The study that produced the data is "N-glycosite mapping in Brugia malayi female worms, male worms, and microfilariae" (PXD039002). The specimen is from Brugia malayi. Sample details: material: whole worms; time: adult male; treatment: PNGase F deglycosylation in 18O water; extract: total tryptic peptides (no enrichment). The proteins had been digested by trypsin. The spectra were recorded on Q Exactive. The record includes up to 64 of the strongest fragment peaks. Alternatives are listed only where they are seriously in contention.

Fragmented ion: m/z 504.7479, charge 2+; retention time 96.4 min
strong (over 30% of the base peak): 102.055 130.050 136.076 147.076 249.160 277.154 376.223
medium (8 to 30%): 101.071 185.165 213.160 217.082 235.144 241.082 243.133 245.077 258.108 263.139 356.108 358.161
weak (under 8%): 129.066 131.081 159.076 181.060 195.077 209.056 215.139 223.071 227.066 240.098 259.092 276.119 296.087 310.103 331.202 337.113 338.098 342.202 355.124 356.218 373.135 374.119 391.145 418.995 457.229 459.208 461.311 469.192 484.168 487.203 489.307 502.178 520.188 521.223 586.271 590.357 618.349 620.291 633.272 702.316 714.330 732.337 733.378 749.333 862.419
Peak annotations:
147.076 → y1+
276.119 → y2+
391.145 → y3+
520.188 → y4+
633.272 → y5+
732.337 → y6+
277.154 → b2+
376.223 → b3+
489.307 → b4+
618.349 → b5+
733.378 → b6+
862.419 → b7+
129.066 → y1-H2O+
130.050 → y1-NH3+
258.108 → y2-H2O+
259.092 → y2-NH3+
373.135 → y3-H2O+
374.119 → y3-NH3+
502.178 → y4-H2O+
714.330 → y6-H2O+
249.160 → a2+
461.311 → a4+
590.357 → a5+
185.165 → VL-CO internal
213.160 → VL internal
215.139 → LE-CO internal
217.082 → ED-CO internal
227.066 → ED-H2O internal
235.144 → YV-CO internal
243.133 → LE internal
245.077 → ED internal
263.139 → YV internal
342.202 → VLE internal
358.161 → LED internal
457.229 → VLED internal
487.203 → LEDE internal
101.071 → imm Q
102.055 → imm E
136.076 → imm Y
Rank 1: IYVLEDEQ
Posterior probability: 0.99
Alternatives: none
PTMs: none
Molecular formula: C45H69N9O17
Calculated monoisotopic mass: 1007.4811 Da
Precursor mass error: +0.1 ppm
Explained intensity: 88%
Bonds covered: 6 of 7
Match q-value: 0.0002